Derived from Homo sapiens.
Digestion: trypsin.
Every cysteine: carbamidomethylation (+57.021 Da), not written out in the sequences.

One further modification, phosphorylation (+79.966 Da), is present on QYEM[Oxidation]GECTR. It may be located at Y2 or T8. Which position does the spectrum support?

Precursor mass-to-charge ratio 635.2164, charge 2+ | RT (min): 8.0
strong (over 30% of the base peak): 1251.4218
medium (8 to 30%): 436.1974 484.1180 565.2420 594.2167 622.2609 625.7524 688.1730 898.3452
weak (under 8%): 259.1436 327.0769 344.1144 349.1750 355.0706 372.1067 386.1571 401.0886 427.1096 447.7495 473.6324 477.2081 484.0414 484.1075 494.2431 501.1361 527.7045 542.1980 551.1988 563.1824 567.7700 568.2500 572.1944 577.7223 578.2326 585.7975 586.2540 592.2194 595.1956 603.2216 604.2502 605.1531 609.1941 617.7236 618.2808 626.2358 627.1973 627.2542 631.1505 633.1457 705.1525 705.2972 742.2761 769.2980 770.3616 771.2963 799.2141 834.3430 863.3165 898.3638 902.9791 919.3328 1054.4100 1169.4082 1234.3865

Ion evidence (y3 at 436.1974, y5 at 622.2609 and y7 at 898.3452) fits Y2, not T8. The modification resides on Y2; written in full, QY[Phospho]EM[Oxidation]GECTR.

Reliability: 99%
Annotation: 259.1436 y2-NH3, 355.0706 b2-NH3, 436.1974 y3, 484.1075 b3-NH3, 501.1361 b3, 565.2420 y4, 603.2216 precursor-CH4SO++, 604.2502 y5-H2O, 622.2609 y5, 631.1505 b4-NH3, 688.1730 b5-NH3, 705.2972 y6-CH4SO, 769.2980 y6, 834.3430 y7-CH4SO, 898.3452 y7